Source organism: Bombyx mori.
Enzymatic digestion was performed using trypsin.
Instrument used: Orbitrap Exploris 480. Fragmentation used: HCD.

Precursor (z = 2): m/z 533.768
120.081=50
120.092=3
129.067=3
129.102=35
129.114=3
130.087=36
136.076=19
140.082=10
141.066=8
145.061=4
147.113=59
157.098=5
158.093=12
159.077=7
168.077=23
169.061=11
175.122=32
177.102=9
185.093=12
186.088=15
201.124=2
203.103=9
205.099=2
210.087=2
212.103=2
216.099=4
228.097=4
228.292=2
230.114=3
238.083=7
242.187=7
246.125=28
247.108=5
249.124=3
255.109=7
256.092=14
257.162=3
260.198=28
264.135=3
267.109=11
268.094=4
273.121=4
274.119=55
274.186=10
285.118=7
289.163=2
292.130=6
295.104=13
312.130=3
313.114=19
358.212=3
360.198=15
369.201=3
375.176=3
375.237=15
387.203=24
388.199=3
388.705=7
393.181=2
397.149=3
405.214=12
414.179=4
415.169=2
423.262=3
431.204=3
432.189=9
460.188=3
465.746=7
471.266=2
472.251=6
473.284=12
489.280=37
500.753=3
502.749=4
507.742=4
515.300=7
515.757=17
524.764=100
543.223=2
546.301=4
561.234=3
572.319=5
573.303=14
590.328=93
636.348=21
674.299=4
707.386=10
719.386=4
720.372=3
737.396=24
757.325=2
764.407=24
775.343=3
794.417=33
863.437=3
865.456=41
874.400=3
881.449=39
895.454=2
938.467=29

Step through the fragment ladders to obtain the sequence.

Precursor m/z 533.768 at 2+ works out to 1065.521 Da neutral mass.

The y ladder begins at 19.018 (water plus a proton) and is read from the C-terminus:
y1 175.122: +156.104 = R
y2 274.186: +99.064 = V
y3 375.237: +101.051 = T
y4 489.280: +114.043 = N
y5 590.328: +101.048 = T
y6 737.396: +147.068 = F
y7 794.417: +57.021 = G
y8 881.449: +87.032 = S
y9 938.467: +57.018 = G
How far from the last y ion to MH+? 128.06 = Q

Beginning at a proton (1.007), read the b ions from the N-terminus:
b2 186.088: +185.081 = a mass that would fit A + N, or G + Q
b3 273.121: +87.033 = S

The peptide QGSGFTNTVR is the match, with a theoretical mass of 1065.520 Da.

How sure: 99%
Peaks accounted for: F immonium (120.081) | R immonium (129.114) | internal GS (145.061) | a2 (158.093) | b2-H2O (168.077) | b2-NH3 (169.061) | y1 (175.122) | internal GF-CO (177.102) | b2 (186.088) | internal TV (201.124) | internal GF (205.099) | internal TN (216.099) | internal FT (249.124) | b3-H2O (255.109) | b3-NH3 (256.092) | y2-NH3 (257.162) | b3 (273.121) | internal SGF-H2O (274.119) | y2 (274.186) | internal SGF (292.130) | b4-H2O (312.130) | b4-NH3 (313.114) | y3-NH3 (358.212) | y6-H2O(2+) (360.198) | y6(2+) (369.201) | y3 (375.237) | y7-H2O(2+) (388.705) | b5-NH3 (460.188) | y4-H2O (471.266) | y4-NH3 (472.251) | y4 (489.280) | precursor-H2O(2+) (524.764) | b6-NH3 (561.234) | y5-H2O (572.319) | y5-NH3 (573.303) | y5 (590.328) | b7-H2O (674.299) | y6-H2O (719.386) | y6-NH3 (720.372) | y6 (737.396) | b8-H2O (775.343) | y7 (794.417) | y8-H2O (863.437) | b9-H2O (874.400) | y8 (881.449) | y9 (938.467)